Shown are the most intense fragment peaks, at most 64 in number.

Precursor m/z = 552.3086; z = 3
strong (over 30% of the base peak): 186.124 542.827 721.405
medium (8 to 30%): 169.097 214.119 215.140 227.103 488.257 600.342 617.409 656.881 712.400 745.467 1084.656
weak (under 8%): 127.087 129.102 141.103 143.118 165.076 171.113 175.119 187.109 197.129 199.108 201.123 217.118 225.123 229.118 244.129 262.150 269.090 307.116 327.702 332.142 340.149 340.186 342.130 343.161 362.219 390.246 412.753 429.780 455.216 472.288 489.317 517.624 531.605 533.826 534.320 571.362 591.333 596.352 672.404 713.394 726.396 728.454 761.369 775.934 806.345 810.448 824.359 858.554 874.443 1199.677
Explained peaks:
y1+ +R	175.119
y2+ +S	262.150
y3+ +K	390.246
y4+ +V	489.317
y5+ +K	617.409
y6+ +Q	745.467
y7+ +I	858.554
y7++	429.780
y9+ +PE	1084.656
y9++	542.827
y10+ +D	1199.677
y10++	600.342
y11++ +I	656.881
y12++ +E	721.405
b2+ +NV	214.119
b3+ +E	343.161
y4-NH3+	472.288
y9-H2O++	533.826
y10-H2O++	591.333
y12-H2O++	712.400
a2+	186.124
internal PE-CO	199.108
internal VE-CO	201.123
internal PE	227.103
internal VE	229.118
internal PEI	340.186
internal DPE	342.130
internal EIDP	455.216
Match: NVEIDPEIQKVKSR, probability 0.99
Molecular formula: C71H123N21O24
Share of listed intensity explained: 75%
Bond coverage: 11 of 13
Source protein: Keratin, type II cytoskeletal 1 (KRT1, P04264)
Location: 166-179
Taxon: Homo sapiens
Precursor neutral mass: 1653.904 Da
Order not fixed by the main ion series: N1-V2, P6-E7

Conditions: The sample analysed here came from Homo sapiens. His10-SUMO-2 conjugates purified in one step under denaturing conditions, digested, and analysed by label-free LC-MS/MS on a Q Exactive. MS2 fragmentation method: HCD.